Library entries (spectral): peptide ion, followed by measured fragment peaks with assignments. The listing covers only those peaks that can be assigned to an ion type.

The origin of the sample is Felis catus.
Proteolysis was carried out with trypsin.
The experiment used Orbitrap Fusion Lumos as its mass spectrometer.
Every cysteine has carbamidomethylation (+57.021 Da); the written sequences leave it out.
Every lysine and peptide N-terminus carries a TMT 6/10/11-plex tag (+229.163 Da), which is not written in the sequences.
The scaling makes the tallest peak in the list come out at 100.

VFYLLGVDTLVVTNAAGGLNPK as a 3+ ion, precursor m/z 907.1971
120.080/20% (imm. F); 136.075/26% (imm. Y); 186.087/8% (internal NA); 201.123/7% (internal VT); 217.081/6% (internal DT); 230.169/46% (cleaved tag); 272.124/7% (internal GVD); 373.171/6% (internal GVDT); 376.275/51% (y1); 385.206/7% (internal LGVD)
473.328/100% (y2); 587.368/17% (y3); 639.370/13% (b3); 700.455/7% (y4); 752.453/37% (b4); 757.477/8% (y5); 814.496/38% (y6); 865.536/36% (b5); 885.534/17% (y7); 922.557/46% (b6)
956.570/10% (y8); 1021.626/15% (b7); 1070.609/9% (y9); 1136.645/14% (b8); 1171.651/11% (y10); 1219.692/16% (b9-H2O); 1237.697/17% (b9); 1350.782/8% (b10); 1449.849/7% (b11)
Probability: 0.99